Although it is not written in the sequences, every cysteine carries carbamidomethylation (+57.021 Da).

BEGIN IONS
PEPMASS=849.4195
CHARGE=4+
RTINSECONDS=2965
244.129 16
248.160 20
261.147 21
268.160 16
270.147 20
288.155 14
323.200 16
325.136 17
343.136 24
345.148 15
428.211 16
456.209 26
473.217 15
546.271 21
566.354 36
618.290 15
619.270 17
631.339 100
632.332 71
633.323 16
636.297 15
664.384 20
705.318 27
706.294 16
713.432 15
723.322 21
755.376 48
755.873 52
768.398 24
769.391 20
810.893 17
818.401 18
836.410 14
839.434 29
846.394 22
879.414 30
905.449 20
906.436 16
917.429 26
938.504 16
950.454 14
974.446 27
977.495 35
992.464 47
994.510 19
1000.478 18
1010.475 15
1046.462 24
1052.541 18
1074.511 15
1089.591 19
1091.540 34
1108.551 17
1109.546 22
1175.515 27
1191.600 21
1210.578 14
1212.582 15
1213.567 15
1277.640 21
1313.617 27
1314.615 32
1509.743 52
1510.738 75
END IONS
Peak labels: y2+ at 248.16 | y6+ at 631.34 | y7+ at 768.40 | y8+ at 839.43 | y9+ at 938.50 | y10+ at 1052.54 | y11+ at 1212.58 | y12+ at 1313.62 | y14+ at 1509.74 | y14++ at 755.38 | y17++ at 906.44 | y19++ at 1000.48 | b6+ at 636.30 | b7+ at 723.32 | b8+ at 836.41 | b10+ at 1010.48 | b11+ at 1109.55 | y15-NH3++ at 810.89 | b5-NH3+ at 456.21 | b6-H2O+ at 618.29 | b6-NH3+ at 619.27 | b7-H2O+ at 705.32 | b8-H2O+ at 818.40 | b10-H2O+ at 992.46 | b11-H2O+ at 1091.54 | b13-H2O+ at 1277.64 | int. SLS at 288.16 | y14++ isotope at 755.87 | y12+ isotope at 1314.62 | y14+ isotope at 1510.74
Peptide: QSSGLYSLSSVVSVTSSSQPVTCNVAHPATNTK selected as M+1
Confidence in the match: good, 85%
Other candidates: none
Theoretical neutral mass: 3392.6518 Da
Share of listed intensity explained: 54%
Observed mass: 3393.649 Da (M+1 peak)

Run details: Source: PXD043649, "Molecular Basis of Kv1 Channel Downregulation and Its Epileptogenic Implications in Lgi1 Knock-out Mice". The sample analysed here came from Mus musculus. Conditions of this sample: extract: anti-Kv1.2 immunoprecipitate (CHAPS-solubilised). Proteins were subjected to digestion with trypsin. Spectrometer: Q Exactive.